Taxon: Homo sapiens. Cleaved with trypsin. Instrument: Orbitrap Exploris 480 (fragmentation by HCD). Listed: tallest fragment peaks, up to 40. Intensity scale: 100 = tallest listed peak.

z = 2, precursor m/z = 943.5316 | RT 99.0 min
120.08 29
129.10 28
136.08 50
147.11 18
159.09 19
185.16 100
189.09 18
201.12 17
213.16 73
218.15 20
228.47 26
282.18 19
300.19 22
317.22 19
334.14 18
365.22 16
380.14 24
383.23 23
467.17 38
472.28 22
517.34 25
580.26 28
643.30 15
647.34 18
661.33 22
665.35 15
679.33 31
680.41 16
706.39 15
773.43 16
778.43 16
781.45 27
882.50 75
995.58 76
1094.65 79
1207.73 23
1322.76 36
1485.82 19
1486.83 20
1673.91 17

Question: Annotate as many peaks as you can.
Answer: 129.10: y1-H2O; 136.08: imm. Y; 147.11: y1; 185.16: a2; 189.09: internal ST; 201.12: y2-NH3; 213.16: b2; 218.15: y2; 282.18: b3-H2O; 300.19: b3; 317.22: y3; 380.14: internal TYD; 383.23: b4-H2O; 467.17: internal STYD; 517.34: y5; 661.33: b6-H2O; 679.33: b6; 680.41: y6; 781.45: y7; 882.50: y8; 995.58: y9; 1094.65: y10; 1207.73: y11; 1322.76: y12; 1485.82: y13; 1486.83: y13 13C; 1673.91: y15

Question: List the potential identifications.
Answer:
1. VLSTYDIVITTYSLVAK (0.99)

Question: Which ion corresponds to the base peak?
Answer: For m/z 185.16, the assignment is a2: the first 2 residues (VL), charge 1+, minus CO.

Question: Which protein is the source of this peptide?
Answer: Transcription termination factor 2 (TTF2, Q9UNY4), residues 685 to 701.

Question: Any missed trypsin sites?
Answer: No missed cleavages.